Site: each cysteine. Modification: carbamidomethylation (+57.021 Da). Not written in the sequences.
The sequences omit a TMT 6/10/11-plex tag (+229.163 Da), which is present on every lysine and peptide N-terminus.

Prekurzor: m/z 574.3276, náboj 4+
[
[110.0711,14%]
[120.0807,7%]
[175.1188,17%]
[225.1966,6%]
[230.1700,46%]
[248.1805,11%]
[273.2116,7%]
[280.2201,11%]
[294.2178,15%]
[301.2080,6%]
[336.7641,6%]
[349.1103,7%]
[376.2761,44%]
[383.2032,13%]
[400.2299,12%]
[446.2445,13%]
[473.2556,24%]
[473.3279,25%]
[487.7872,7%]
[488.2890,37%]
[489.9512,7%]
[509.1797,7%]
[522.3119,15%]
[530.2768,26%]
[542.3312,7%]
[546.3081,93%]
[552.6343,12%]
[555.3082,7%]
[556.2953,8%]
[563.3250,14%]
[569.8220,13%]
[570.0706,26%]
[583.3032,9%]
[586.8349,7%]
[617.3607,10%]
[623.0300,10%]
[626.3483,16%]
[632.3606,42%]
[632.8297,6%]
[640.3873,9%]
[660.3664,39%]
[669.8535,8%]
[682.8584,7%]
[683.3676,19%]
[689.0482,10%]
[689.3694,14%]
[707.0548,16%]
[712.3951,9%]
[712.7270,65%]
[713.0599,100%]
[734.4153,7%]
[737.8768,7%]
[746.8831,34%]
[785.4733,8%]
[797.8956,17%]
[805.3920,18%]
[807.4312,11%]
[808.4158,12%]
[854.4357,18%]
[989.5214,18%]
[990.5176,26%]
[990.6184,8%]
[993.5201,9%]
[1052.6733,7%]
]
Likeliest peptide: KICDFENATKPQR [secure]
Modified residues: only the fixed ones
Elemental formula: C92[13C]12H171N24[15N]3O28S
Calculated monoisotopic mass: 2293.2821 Da
Mass error: -0.4 ppm
Cleavages seen: 8 of 12
Organism: Felis catus
Neutral mass: 2293.281 Da
Fragment assignments: 230.1700 = cleaved tag, 632.3606 = b10^3, 660.3664 = y9^2, 488.2890 = b4^2, 570.0706 = prec-NH3^4, 683.3676 = b7^2, 854.4357 = y12^2, 797.8956 = y11^2, 175.1188 = y1, 626.3483 = b6^2, 522.3119 = y7^2, 294.2178 = b1^2, 569.8220 = prec-H2O^4, 383.2032 = y3-NH3, 400.2299 = y3, 586.8349 = y8^2, 120.0807 = imm(F)

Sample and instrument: Sample species: Felis catus. Experimental condition: material: kidney medulla. Proteolysis: trypsin. MS instrument: Orbitrap Fusion Lumos.